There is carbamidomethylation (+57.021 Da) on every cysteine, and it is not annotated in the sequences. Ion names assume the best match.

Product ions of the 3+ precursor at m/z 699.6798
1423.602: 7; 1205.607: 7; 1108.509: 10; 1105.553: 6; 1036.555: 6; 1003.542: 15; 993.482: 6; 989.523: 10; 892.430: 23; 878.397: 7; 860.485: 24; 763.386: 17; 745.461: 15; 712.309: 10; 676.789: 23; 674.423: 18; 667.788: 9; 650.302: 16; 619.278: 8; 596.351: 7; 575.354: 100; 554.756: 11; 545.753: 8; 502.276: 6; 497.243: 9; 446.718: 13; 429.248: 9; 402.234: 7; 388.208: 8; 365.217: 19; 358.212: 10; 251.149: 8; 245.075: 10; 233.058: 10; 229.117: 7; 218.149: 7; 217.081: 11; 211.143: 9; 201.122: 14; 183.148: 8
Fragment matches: internal-PI-CO 183.148, y(2)-NH3 201.122, internal-PI 211.143, internal-TD 217.081, y(2) 218.149, internal-DL 229.117, internal-DE 245.075, b(2) 251.149, internal-PIF 358.212, y(3) 365.217, b(3) 388.208, internal-PIFA 429.248, b(7)(2+) 446.718, b(8)(2+) 497.243, b(9)-H2O(2+) 545.753, b(9)(2+) 554.756, y(5) 575.354, b(10)(2+) 619.278, b(5) 650.302, b(11)-H2O(2+) 667.788, y(6) 674.423, b(11)(2+) 676.789, b(12)(2+) 712.309, y(7) 745.461, b(6) 763.386, y(8) 860.485, b(7) 892.430, y(9) 989.523, b(8) 993.482, b(9) 1108.509, y(11) 1205.607, b(12) 1423.602
Peptide: LHHFDLETDEDAVPIFAK
Probability correct: 99%
Close rivals: none
Mods: none
Theoretical neutral mass: 2096.0215 Da
Share of listed intensity explained: 88%
Bonds covered: 13 of 17
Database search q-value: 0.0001
Source protein: Uncharacterized protein YGR266W (YGR266W, P53326)
Residues: 563-580
Taxon: Saccharomyces cerevisiae
Measured neutral mass: 2096.018 Da
Order not fixed by the main ion series: L1-H2, F4-D5, P14-I15, A17-K18

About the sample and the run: Organism: Saccharomyces cerevisiae. The protease here was trypsin. Recorded with HCD fragmentation (instrument: Orbitrap Eclipse).